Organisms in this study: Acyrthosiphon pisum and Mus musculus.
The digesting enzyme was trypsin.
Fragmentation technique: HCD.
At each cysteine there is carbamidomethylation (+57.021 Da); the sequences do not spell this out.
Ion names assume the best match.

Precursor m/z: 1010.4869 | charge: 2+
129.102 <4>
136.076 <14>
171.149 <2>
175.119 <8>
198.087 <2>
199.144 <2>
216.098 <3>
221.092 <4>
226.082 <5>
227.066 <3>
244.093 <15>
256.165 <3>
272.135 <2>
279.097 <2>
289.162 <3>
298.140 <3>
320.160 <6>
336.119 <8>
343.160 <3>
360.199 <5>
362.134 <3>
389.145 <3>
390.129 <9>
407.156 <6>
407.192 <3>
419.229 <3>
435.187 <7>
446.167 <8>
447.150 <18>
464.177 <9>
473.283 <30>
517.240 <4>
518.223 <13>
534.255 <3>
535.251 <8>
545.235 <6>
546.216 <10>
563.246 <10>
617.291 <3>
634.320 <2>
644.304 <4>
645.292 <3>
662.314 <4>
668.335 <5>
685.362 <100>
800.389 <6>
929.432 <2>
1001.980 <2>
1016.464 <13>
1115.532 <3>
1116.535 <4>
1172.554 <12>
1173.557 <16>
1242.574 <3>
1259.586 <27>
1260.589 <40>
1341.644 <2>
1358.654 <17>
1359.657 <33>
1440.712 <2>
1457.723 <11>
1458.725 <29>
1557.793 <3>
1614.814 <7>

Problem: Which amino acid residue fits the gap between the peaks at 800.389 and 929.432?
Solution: For a gap of 129.043, the match is glutamate (E), with residue mass 129.043.

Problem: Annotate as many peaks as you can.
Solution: 175.12: y1, 289.16: y2, 360.20: y3, 473.28: y4, 685.36: y6, 800.39: y7, 929.43: y8, 1016.46: y9, 1115.53: y10, 1172.55: y11, 1259.59: y12, 1358.65: y13, 1457.72: y14, 244.09: b2, 407.16: b3, 464.18: b4, 563.25: b5, 662.31: b6, 272.14: y2-NH3, 668.34: y6-NH3, 226.08: b2-H2O, 227.07: b2-NH3, 389.15: b3-H2O, 390.13: b3-NH3, 446.17: b4-H2O, 447.15: b4-NH3, 545.24: b5-H2O, 546.22: b5-NH3, 644.30: b6-H2O, 645.29: b6-NH3, 216.10: a2, 535.25: a5, 634.32: a6, 1001.98: p-NH3 2+, 171.15: internal VV-CO, 199.14: internal VV, 221.09: internal YG, 256.17: internal GVV, 279.10: internal DY, 320.16: internal YGV, 336.12: internal DYG, 419.23: internal YGVV, 435.19: internal DYGV, 136.08: immonium Y, 1116.54: y10 M+1, 1173.56: y11 M+1, 1260.59: y12 M+1

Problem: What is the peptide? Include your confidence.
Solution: QDYGVVVSGVSEDPDLANR, probability 0.99

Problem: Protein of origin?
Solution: Cadherin-16 (Cdh16, O88338, Mus musculus), residues 682 to 700.

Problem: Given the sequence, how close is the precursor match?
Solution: m/z (calc) = 1010.4845; error = +2.3 ppm.

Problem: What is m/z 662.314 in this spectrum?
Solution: m/z 662.314: b6, the first 6 residues (QDYGVV), charge 1+.

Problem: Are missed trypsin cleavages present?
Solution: None.